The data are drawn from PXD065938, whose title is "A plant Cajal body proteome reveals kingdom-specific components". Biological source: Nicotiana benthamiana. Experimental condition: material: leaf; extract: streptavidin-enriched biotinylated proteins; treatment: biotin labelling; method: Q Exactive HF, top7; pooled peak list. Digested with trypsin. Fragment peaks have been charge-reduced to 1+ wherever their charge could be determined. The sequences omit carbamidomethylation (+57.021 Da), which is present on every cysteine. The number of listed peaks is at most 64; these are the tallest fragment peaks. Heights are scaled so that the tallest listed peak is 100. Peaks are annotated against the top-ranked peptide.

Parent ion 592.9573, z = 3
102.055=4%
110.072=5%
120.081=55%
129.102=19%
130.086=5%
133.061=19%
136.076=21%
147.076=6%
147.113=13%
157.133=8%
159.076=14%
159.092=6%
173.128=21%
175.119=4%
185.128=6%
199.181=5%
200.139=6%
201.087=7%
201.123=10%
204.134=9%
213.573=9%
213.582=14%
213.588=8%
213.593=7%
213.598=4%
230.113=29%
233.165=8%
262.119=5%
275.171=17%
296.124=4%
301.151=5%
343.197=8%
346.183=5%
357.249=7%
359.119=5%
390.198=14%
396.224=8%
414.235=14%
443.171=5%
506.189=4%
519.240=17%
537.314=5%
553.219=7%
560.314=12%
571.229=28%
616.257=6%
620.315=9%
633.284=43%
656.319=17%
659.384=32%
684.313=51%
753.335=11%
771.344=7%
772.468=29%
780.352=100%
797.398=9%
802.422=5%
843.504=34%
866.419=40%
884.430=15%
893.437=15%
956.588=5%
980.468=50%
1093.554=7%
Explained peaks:
y1 +K 147.113
y2 +G 204.134
y3 +A 275.171
y4 +D 390.198
y5 +E 519.240
y6 +N 633.284
y7 +F 780.352
y8 +I 893.437
y9 +S 980.468
y10 +L 1093.554
b4 443.171
b5 +Q 571.229
b6 +I 684.313
b7 +L 797.398
b8 +S 884.430
y1-H2O 129.102
y1-NH3 130.086
y6-NH3 616.257
b5-H2O 553.219
b6-CH4SO 620.315
b8-H2O 866.419
a6 656.319
internal-LS-CO 173.128
internal-LS 201.123
internal-FN 262.119
internal-NED 359.119
internal-FNED 506.189
Imm-E 102.055
Imm-H 110.072
Imm-F 120.081
What it could be: {"AM[Oxidation]HSQILSIFNEDAGK": "99%"}
Modified residues: oxidation on M2
Molecular formula: C76H121N21O26S
Calculated monoisotopic mass: 1775.8512 Da
Precursor mass error: -0.7 ppm
Matched intensity: 62%
Bond coverage: 12 of 15
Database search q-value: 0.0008
Neutral mass: 1775.850 Da
Residues whose order the peaks leave open: A1-S4